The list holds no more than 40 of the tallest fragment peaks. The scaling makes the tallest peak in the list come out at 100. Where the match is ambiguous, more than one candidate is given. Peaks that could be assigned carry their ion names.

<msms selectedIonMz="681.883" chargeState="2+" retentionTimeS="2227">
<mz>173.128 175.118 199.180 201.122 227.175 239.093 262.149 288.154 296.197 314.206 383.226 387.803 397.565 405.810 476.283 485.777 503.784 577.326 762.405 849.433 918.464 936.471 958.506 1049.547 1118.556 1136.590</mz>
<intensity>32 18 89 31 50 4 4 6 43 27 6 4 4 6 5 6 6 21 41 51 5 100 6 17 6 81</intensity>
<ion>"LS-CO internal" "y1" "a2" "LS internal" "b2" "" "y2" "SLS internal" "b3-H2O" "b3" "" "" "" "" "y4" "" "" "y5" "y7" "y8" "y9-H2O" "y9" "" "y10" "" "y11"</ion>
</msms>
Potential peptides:
#1 LLSLSSGQTTLSR [0.99]
Elemental formula: C57H103N17O21
Calculated mass: 1361.7514 Da
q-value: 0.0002

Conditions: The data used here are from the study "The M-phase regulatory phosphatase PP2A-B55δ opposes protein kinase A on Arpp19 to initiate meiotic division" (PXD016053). Sample: Xenopus laevis. Proteins were subjected to digestion with trypsin. Mass spectrometer: Q Exactive Plus.